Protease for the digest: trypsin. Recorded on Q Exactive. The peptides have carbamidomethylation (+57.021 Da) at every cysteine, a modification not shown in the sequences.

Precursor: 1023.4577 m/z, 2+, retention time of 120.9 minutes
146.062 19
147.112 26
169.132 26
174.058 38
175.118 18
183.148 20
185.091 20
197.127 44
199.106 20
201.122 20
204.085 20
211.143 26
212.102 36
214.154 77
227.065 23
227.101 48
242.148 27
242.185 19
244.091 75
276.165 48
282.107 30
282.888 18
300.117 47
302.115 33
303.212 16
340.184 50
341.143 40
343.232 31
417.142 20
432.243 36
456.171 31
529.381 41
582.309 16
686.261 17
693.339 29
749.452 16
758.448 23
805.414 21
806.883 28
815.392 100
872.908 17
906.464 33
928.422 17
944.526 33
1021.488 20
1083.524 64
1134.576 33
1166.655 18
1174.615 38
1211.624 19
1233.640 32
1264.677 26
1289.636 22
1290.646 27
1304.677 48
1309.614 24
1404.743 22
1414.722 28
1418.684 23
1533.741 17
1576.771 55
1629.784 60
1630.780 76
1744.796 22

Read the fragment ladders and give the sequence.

Precursor m/z 1023.4577, charge 2+, neutral mass 2044.901 Da.

y series (read from the C-terminus; start 19.018, water plus a proton):
y1 147.112: +128.094 = K
y2 303.212: +156.100 = R
y4 529.381: +226.169 = possibly L/I + L/I
y6 758.448: +229.067 = tentatively D + N, order unknown
y7 944.526: +186.078 = W
y9 1174.615: +230.089 = tentatively E + T, or M + V, order unknown
y10 1289.636: +115.021 = D
y11 1418.684: +129.048 = E
y13 1629.784: +211.100 = tentatively N + P, order unknown
y14 1744.796: +115.012 = D
Remaining mass between the last y ion and MH+: 301.11 = tentatively D + W, order unknown

b series, N-terminal residue first, counted from a proton (1.007):
b1 174.058: +173.051 = M with the terminal +42.01
b2 302.115: +128.057 = Q
b3 417.142: +115.027 = D

These singly charged ions give only part of the sequence: [+42.0106]-MQD[gap 211.100]ED[gap 230.089]W[gap 229.067][gap 226.169]RK.

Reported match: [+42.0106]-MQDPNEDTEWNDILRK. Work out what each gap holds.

211.100: PN, 211.096 by calculation
230.089: TE, 230.090 by calculation
229.067: ND, 229.070 by calculation
226.169: IL, 226.168 by calculation
Total: 2044.916 Da calculated, 2044.901 Da from the precursor.

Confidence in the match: 90%
Marked peaks: 146.062 is a1, 147.112 is y1, 174.058 is b1, 302.115 is b2, 303.212 is y2, 341.143 is internal QDP, 417.142 is b3, 456.171 is internal DPNE, 529.381 is y4, 686.261 is internal PNEDTE, 758.448 is y6, 806.883 is y13-NH3^2, 815.392 is y13^2, 872.908 is y14^2, 928.422 is y15-NH3^2, 944.526 is y7, 1174.615 is y9, 1289.636 is y10, 1290.646 is y10 isotope, 1418.684 is y11, 1629.784 is y13, 1630.780 is y13 isotope, 1744.796 is y14